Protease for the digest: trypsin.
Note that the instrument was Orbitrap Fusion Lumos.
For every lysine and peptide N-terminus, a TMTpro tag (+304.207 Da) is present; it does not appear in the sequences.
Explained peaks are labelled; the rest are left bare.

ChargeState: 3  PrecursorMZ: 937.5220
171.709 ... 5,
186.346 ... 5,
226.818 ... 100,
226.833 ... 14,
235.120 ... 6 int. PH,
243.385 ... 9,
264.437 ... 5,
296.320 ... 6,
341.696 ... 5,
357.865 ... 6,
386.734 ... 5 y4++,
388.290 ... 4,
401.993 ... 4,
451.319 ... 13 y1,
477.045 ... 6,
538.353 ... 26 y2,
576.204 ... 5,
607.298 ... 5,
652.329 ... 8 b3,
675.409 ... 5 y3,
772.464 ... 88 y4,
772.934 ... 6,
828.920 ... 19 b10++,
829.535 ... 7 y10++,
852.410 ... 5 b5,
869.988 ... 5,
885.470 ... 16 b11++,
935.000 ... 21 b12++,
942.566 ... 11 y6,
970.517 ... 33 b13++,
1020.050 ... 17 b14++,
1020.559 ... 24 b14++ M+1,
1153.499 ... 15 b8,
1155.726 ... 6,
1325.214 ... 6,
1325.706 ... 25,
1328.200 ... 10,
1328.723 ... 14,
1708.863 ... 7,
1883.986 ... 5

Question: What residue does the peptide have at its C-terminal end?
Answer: Lysine, written K.

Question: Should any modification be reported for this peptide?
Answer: No, nothing to report.

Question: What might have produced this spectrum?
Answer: MTDEAGEDAKLVAVPHSK
Reliability: firm
Lower-ranked matches: none close

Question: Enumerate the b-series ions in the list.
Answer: b3, b5, b8, b10, b11, b12, b13 and b14.

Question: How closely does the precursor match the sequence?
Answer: Theory gives m/z 937.5228; the error is then -0.9 ppm.